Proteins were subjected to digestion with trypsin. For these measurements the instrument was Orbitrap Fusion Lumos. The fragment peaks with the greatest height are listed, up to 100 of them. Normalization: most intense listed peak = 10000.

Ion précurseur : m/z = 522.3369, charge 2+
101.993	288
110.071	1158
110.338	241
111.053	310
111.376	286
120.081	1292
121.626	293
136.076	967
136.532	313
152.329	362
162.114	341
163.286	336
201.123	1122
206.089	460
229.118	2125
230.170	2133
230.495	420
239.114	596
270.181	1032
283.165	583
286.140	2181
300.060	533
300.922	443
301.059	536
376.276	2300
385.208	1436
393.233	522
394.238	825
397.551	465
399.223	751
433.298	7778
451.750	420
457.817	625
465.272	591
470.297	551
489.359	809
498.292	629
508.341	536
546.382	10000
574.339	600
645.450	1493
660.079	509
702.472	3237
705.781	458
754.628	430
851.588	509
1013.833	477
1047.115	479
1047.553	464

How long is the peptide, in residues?
The peptide is 8 residues long.

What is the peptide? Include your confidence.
{"IDLGVLGK(+229.16)": 0.99}

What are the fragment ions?
376.28 y1, 433.30 y2, 546.38 y3, 645.45 y4, 702.47 y5, 229.12 b2, 399.22 b4, 498.29 b5, 201.12 a2, 470.30 a5, 270.18 internal LGV, 286.14 internal DLG, 385.21 internal DLGV, 230.17 whole tag